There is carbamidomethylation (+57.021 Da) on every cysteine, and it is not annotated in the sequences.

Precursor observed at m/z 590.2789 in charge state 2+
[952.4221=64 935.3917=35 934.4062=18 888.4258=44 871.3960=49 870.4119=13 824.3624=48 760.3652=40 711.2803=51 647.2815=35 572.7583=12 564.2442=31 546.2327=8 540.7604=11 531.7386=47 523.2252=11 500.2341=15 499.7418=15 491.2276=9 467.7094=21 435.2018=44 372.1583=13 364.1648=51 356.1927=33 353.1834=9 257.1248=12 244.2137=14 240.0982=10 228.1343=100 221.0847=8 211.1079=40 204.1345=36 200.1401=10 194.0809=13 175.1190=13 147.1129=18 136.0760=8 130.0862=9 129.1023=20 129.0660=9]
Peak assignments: 129.1023 (y1-H2O+), 130.0862 (y1-NH3+), 147.1129 (y1+), 200.1401 (a2+), 204.1345 (y2+), 211.1079 (b2-NH3+), 228.1343 (b2+), 257.1248 (int(QQ)), 356.1927 (b3+), 364.1648 (y3+), 435.2018 (y4+), 467.7094 (y8-H2O++), 531.7386 (y9-H2O++), 546.2327 (y5-H2O+), 564.2442 (y5+), 647.2815 (y6-CH4SO+), 711.2803 (y6+), 760.3652 (y7-CH4SO+), 824.3624 (y7+), 888.4258 (y8-CH4SO+), 934.4062 (y8-H2O+), 935.3917 (y8-NH3+), 952.4221 (y8+)
Suggested sequence: VQQLM(ox)EACGK
ID confidence: 99%
PTMs: oxidation on M5; Elemental formula: C47H82N14O17S2; Error: +0.7 ppm; Intensity explained: 78%; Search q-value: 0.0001

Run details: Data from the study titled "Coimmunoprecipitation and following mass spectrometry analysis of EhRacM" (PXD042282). The sample under study is from Entamoeba histolytica HM-1:IMSS. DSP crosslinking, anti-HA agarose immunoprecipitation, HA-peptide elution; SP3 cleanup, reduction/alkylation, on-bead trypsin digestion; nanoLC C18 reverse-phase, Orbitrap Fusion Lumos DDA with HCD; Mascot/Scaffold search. Experimental condition: strain: HM-1:IMSS; material: trophozoites; genotype: empty vector (pEhEx-HA mock); treatment: DSP crosslinking; medium: BIS medium; extract: anti-HA co-immunoprecipitation eluate. Digest: trypsin. Data were collected on Orbitrap Fusion Lumos.